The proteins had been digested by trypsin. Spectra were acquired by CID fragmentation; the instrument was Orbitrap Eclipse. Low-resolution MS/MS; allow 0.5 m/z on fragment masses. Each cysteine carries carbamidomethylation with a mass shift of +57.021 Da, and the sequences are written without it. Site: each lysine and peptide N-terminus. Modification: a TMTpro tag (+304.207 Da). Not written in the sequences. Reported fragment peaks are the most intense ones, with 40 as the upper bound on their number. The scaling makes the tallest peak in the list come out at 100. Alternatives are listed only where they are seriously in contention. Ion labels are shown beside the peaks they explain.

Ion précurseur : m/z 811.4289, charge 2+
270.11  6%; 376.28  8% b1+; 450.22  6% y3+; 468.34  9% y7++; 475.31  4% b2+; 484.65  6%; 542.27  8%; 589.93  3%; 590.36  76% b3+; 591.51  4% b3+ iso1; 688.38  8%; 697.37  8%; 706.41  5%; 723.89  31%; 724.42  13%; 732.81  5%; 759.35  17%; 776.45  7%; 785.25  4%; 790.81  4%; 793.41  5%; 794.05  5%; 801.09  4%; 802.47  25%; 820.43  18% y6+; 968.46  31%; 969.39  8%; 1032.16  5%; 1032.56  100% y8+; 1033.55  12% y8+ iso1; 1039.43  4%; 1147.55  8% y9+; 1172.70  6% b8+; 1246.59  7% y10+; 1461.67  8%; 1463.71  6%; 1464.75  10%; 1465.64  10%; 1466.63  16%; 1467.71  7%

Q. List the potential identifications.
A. AVDPDQLEQFR
Posterior probability: 99%